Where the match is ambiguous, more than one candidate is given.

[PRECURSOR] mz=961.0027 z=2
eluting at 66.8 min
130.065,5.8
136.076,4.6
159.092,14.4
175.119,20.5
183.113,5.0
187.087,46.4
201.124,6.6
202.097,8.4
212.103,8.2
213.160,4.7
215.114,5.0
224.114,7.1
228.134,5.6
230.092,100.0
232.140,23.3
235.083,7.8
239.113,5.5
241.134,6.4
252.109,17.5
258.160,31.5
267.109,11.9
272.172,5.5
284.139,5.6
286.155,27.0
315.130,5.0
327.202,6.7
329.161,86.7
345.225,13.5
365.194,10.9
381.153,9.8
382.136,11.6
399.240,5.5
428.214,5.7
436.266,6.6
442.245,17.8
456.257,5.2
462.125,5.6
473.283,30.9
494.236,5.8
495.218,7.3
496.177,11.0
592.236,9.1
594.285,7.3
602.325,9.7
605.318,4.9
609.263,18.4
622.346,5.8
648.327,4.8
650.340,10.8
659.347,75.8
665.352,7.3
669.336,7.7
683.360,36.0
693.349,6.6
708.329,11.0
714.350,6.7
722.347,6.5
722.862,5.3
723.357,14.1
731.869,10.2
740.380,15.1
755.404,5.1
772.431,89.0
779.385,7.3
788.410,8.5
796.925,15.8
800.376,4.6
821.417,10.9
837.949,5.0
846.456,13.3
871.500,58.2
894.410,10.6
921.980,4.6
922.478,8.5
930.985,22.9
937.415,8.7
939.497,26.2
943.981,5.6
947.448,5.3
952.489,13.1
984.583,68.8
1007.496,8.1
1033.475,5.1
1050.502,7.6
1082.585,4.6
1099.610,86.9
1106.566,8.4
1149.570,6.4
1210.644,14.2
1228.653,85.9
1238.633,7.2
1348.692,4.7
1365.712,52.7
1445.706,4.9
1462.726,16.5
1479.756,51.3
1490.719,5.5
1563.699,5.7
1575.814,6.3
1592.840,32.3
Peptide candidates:
1) [Carbamyl]-WVLNHEDLVLGEQIGR - 99%
Modified residues: carbamylation on the N-terminus
Chemical formula: C85H133N25O26
Theoretical neutral mass: 1919.9854 Da
Mass error: +2.9 ppm
Explained intensity: 74%
Species: Homo sapiens
Neutral mass: 1919.991 Da
Annotated peaks: 159.092 [W immonium], 175.119 [y1], 202.097 [a1], 213.160 [internal VL], 215.114 [y2-NH3], 224.114 [internal NH-CO], 228.134 [internal LN], 230.092 [b1], 232.140 [y2], 239.113 [internal HE-CO], 252.109 [internal NH], 267.109 [internal HE], 315.130 [internal GEQ], 327.202 [internal VLN], 329.161 [b2], 345.225 [y3], 365.194 [internal LNH], 381.153 [internal NHE], 382.136 [internal HED], 428.214 [internal LGEQ], 442.245 [b3], 456.257 [y4-NH3], 473.283 [y4], 494.236 [internal LNHE], 495.218 [internal HEDL], 496.177 [internal NHED], 602.325 [y5], 659.347 [y6], 665.352 [a5], 683.360 [y12²⁺], 693.349 [b5], 731.869 [y13-NH3²⁺], 740.380 [y13²⁺], 755.404 [y7-NH3], 772.431 [y7], 788.410 [y14-NH3²⁺], 796.925 [y14²⁺], 837.949 [y15-NH3²⁺], 846.456 [y15²⁺], 871.500 [y8], 937.415 [b7], 952.489 [precursor-NH3²⁺], 984.583 [y9], 1033.475 [b8-NH3], 1050.502 [b8], 1082.585 [y10-NH3], 1099.610 [y10], 1149.570 [b9], 1210.644 [y11-H2O], 1228.653 [y11], 1348.692 [y12-NH3], 1365.712 [y12], 1462.726 [y13-NH3], 1479.756 [y13], 1575.814 [y14-NH3], 1592.840 [y14]

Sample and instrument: The sample was sourced from Homo sapiens. Recorded for this sample: clinical group: histologically normal; time: adult; material: monocytes; extract: basic reversed-phase peptide fractionation; method: basic reversed-phase fractionation, LTQ Orbitrap Elite; fraction: 24. Digestion was done with trypsin. Fragmentation was done with HCD.